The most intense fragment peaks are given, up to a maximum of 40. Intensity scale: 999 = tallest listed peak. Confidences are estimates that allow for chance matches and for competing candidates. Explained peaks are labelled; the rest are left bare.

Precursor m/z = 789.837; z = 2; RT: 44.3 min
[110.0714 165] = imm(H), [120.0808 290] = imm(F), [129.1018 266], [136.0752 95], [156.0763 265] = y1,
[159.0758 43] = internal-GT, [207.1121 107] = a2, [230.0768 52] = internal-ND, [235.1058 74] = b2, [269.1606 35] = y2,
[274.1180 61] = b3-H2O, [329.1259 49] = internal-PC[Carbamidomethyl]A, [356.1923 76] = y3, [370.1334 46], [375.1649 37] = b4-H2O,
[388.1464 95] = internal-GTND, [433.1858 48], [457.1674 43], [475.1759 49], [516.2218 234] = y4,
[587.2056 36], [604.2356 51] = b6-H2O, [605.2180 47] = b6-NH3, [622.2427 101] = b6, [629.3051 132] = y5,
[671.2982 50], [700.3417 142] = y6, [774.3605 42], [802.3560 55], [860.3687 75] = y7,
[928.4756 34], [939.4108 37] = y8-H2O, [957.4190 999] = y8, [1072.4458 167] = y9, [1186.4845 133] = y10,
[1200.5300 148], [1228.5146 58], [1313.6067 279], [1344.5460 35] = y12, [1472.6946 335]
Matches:
  FSGTNDPC[Carbamidomethyl]ALC[Carbamidomethyl]SLH (0.99)
PTMs: carbamidomethylation on C8 and carbamidomethylation on C11; Elemental formula: C65H99N19O23S2; Theoretical neutral mass: 1577.6603 Da

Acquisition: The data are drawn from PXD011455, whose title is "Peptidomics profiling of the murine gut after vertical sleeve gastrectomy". Sample source (organism): Mus musculus. Recorded for this sample: extract: 80% acetonitrile supernatant, HLB solid phase extraction, reduced and alkylated peptides. Sample preparation did not include digestion with a protease. Instrument: Q Exactive.